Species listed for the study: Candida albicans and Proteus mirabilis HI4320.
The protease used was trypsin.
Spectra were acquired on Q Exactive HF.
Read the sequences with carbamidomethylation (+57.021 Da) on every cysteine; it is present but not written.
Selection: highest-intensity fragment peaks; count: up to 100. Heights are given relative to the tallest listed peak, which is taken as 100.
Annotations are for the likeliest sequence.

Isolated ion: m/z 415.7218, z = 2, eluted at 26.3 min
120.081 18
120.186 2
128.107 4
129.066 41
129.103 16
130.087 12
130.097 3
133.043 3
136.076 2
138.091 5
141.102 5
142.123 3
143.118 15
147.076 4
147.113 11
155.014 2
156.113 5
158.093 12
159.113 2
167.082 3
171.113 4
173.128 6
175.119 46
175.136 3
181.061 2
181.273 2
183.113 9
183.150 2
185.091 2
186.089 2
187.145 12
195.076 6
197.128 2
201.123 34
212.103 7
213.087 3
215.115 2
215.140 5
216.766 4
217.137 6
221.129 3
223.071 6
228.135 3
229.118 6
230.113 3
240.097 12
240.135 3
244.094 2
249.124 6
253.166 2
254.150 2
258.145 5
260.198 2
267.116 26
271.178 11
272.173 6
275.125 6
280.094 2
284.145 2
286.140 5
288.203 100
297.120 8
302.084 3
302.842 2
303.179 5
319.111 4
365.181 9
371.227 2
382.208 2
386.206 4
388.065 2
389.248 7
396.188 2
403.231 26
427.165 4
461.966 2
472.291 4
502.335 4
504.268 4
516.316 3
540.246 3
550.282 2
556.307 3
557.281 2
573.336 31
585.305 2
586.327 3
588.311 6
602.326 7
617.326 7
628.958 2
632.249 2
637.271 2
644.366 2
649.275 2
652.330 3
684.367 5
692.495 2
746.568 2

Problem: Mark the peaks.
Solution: y1 (175.119), y2 (288.203), y3 (403.231), y4 (516.316), y5 (573.336), y1-NH3 (158.093), y2-NH3 (271.178), y3-NH3 (386.206), y5-NH3 (556.307), y6-NH3 (684.367), b2-H2O (240.097), b3-H2O (297.120), a2 (230.113), int. GID (286.140)

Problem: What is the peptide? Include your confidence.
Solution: EQGIDLR [very likely, 90%]

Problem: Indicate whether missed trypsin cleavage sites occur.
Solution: None.

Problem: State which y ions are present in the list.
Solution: y1, y2, y3, y4 and y5.